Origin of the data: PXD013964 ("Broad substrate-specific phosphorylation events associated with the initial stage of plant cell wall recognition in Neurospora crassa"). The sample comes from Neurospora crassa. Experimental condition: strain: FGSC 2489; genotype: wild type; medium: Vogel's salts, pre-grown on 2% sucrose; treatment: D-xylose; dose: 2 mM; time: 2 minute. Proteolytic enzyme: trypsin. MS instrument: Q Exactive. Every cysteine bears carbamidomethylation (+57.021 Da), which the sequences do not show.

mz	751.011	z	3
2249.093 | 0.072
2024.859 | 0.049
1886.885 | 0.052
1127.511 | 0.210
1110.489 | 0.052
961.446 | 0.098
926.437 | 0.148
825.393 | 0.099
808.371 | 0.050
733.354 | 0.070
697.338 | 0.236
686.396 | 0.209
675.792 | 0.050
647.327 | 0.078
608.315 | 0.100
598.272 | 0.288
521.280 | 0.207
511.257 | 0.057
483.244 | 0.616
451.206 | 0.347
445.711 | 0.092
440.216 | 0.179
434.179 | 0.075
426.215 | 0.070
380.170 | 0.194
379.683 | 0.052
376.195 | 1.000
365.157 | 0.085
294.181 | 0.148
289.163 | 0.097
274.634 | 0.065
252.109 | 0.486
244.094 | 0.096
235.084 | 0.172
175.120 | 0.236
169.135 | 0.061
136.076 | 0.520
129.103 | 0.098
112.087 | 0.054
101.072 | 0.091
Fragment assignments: 175.120 y1 | 289.163 y2 | 426.215 y3 | 483.244 y4 | 598.272 y5 | 697.338 y6 | 825.393 y7 | 926.437 y8 | 1127.511 y10 | 252.109 b2 | 380.170 b3 | 451.206 b4 | 274.634 b5(2+) | 647.327 b6 | 445.711 b8(2+) | 961.446 b9 | 808.371 y7-NH3 | 1110.489 y10-NH3 | 235.084 b2-NH3 | 434.179 b4-NH3 | 379.683 b7-NH3(2+) | 244.094 internal-QD | 440.216 internal-PVQD | 101.072 imm. Q | 112.087 imm. R-NH3 | 136.076 imm. Y
Potential peptides:
- NHQAPVQDAYSNTQVDGHNR (prob. 99%)
Calculated monoisotopic mass: 2250.0162 Da | Intensity explained: 68% | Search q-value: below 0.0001 | Source protein: Serine/threonine-protein kinase (camk-4, V5IPS5) | Location: 61-80 | Protein's organism: Neurospora crassa